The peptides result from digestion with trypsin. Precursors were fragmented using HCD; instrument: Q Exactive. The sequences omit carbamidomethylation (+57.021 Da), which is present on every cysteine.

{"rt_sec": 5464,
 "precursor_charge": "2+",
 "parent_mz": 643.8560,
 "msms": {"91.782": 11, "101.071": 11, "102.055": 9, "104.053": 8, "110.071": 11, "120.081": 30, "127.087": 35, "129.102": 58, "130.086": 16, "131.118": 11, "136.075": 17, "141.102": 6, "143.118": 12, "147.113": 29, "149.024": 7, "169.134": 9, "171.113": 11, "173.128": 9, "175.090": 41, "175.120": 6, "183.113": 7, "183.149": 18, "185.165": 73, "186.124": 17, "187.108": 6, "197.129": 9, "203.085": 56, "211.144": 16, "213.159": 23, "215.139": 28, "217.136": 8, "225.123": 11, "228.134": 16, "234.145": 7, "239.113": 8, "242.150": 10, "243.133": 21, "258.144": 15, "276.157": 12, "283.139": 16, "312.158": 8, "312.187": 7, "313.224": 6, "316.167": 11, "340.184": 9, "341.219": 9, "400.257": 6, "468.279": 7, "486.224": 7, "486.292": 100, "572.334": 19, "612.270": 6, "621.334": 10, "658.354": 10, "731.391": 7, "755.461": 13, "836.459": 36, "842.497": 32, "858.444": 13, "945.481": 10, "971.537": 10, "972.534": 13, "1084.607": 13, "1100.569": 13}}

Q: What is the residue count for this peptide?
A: Its length is 12 residues.

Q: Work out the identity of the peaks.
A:
m/z 147.113: y1
m/z 276.157: y2
m/z 486.292: y4
m/z 755.461: y7
m/z 842.497: y8
m/z 971.537: y9
m/z 203.085: b2
m/z 316.167: b3
m/z 129.102: y1-H2O
m/z 130.086: y1-NH3
m/z 258.144: y2-H2O
m/z 468.279: y4-H2O
m/z 175.090: a2
m/z 340.184: int(PLE)
m/z 102.055: imm(E)
m/z 104.053: imm(M)

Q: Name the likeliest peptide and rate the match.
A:
1. AMLESIGVPLEK - confident, 99%

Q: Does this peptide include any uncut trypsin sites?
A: Missed cleavages: none.

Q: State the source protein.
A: Tyrosine--tRNA ligase, cytoplasmic (Yars1, Q91WQ3), residues 103 to 114.